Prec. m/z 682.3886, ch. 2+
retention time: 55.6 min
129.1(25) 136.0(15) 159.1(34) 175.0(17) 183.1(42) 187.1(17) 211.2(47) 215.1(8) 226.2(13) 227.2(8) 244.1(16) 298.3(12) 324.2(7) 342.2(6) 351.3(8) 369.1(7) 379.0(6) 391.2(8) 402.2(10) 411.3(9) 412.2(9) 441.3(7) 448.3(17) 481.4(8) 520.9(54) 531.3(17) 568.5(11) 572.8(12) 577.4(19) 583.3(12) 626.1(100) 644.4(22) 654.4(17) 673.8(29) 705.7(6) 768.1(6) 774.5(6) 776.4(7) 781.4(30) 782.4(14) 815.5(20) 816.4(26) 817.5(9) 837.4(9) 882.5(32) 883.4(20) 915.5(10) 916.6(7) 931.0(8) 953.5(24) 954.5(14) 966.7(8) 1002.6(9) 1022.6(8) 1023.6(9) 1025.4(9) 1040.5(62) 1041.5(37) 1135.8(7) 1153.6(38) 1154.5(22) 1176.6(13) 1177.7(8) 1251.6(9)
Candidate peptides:
  LPISATHLEINR, very high, 99%
Modifications: none
Chemical formula: C60H102N18O18
Matched intensity: 60%
Source protein: acetyl-CoA carboxylase (LOC108715603, A0A1L8HZX3)
Protein positions: 1305-1316
Organism: Xenopus laevis
Observed mass: 1362.763 Da
Stretches of unproven order: I10-N11
Interpreted peaks: 175.0 [y1], 402.2 [y3], 531.3 [y4], 644.4 [y5], 781.4 [y6], 391.2 [y6(2+)], 882.5 [y7], 953.5 [y8], 1040.5 [y9], 520.9 [y9(2+)], 1153.6 [y10], 577.4 [y10(2+)], 626.1 [y11(2+)], 211.2 [b2], 324.2 [b3], 411.3 [b4], 583.3 [b6], 1023.6 [y9-NH3], 815.5 [b8-H2O], 183.1 [a2], 782.4 [y6 iso1], 883.4 [y7 iso1], 954.5 [y8 iso1], 1041.5 [y9 iso1], 1154.5 [y10 iso1]

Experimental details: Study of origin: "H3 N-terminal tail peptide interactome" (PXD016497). Taxonomy: Xenopus laevis. Experimental condition: material: egg extract; extract: biotinylated H3.3 N-terminal tail peptide pull-down, streptavidin beads. Enzyme: trypsin. The spectra come from Orbitrap Fusion, and fragmentation was by HCD. Fragment masses are of low resolution, good to about 0.5 m/z.